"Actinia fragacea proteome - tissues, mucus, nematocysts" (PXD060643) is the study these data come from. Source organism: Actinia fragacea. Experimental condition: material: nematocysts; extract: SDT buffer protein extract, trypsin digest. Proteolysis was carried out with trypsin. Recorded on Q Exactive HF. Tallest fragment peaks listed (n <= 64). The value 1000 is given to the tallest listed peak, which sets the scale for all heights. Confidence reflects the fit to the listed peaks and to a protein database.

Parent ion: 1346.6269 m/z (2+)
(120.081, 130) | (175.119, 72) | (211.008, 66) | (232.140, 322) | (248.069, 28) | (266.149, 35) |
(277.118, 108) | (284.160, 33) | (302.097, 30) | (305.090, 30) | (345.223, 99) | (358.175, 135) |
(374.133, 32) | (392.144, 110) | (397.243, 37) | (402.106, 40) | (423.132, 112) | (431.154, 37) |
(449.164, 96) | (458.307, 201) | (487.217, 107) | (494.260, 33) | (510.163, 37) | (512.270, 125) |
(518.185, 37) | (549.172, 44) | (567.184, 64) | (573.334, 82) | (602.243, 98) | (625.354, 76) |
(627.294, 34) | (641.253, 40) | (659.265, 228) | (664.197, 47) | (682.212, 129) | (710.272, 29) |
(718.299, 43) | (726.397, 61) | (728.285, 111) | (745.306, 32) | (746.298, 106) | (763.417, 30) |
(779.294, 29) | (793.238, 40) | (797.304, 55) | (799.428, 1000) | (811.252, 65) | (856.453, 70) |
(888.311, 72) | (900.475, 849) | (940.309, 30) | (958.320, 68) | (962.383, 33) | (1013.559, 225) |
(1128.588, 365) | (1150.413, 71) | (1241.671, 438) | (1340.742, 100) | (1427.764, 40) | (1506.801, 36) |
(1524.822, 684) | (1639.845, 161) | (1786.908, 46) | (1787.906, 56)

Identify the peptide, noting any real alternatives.
[Gln->pyro-Glu]-QVFEDGSC[Carbamidomethyl]FDPSVLDITPEDLLGR
P(correct): 99%

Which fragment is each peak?
| m/z | ion |
|---|---|
| 120.081 | immonium F |
| 175.119 | y1 |
| 232.140 | y2 |
| 248.069 | int. SC[Carbamidomethyl] |
| 266.149 | int. PSV-H2O |
| 277.118 | int. FE |
| 284.160 | int. PSV |
| 302.097 | int. EDG |
| 305.090 | int. GSC[Carbamidomethyl] |
| 345.223 | y3 |
| 358.175 | b3 |
| 374.133 | int. FED-H2O |
| 392.144 | int. FED |
| 397.243 | int. PSVL |
| 423.132 | int. C[Carbamidomethyl]FD |
| 449.164 | int. FEDG |
| 458.307 | y4 |
| 487.217 | b4 |
| 510.163 | int. SC[Carbamidomethyl]FD |
| 512.270 | int. PSVLD |
| 573.334 | y5 |
| 602.243 | b5 |
| 625.354 | int. PSVLDI |
| 641.253 | b6-H2O |
| 659.265 | b6 |
| 718.299 | a7 |
| 728.285 | b7-H2O |
| 746.298 | b7 |
| 799.428 | y7 |
| 888.311 | b8-H2O |
| 900.475 | y8 |
| 1013.559 | y9 |
| 1128.588 | y10 |
| 1150.413 | b10-H2O |
| 1241.671 | y11 |
| 1340.742 | y12 |
| 1427.764 | y13 |
| 1506.801 | y14-H2O |
| 1524.822 | y14 |
| 1639.845 | y15 |
| 1786.908 | y16 |
| 1787.906 | y16 isotope |

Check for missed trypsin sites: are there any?
None.

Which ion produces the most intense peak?
m/z 799.428: y7, the last 7 residues (PEDLLGR), charge 1+.